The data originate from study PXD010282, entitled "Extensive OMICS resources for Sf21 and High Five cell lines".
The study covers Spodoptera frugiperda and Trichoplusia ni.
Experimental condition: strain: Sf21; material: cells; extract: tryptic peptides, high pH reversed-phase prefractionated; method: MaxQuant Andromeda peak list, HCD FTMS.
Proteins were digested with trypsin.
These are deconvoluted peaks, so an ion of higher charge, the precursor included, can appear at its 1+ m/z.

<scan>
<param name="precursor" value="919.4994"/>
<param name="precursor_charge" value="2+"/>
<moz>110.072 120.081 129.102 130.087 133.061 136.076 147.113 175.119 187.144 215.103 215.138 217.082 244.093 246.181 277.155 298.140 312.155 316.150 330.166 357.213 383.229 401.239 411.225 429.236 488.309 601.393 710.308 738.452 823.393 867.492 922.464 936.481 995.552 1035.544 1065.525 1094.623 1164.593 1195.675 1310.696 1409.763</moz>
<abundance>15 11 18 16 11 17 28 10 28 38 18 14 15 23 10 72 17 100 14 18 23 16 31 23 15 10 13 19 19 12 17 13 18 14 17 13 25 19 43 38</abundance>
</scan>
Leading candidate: VDTIVDTVQEHLIEVK (prob. 99%)
Modified residues: none
Chemical formula: C81H136N20O28
Error: +0.5 ppm
Explained intensity: 76%
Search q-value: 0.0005
Order not fixed by the main ion series: V1-D2, I13-E14
Peak assignments: y1 (147.113); y2 (246.181); y4 (488.309); y5 (601.393); y6 (738.452); y7 (867.492); y8 (995.552); y9 (1094.623); y10 (1195.675); y11 (1310.696); y12 (1409.763); b2 (215.103); b3 (316.150); b4 (429.236); y1-H2O (129.102); y1-NH3 (130.087); y3-H2O (357.213); b3-H2O (298.140); b4-H2O (411.225); a4 (401.239); internal-TI-CO (187.144); internal-TI (215.138); internal-DT (217.082); internal-DTI-H2O (312.155); internal-DTI (330.166); immonium H (110.072)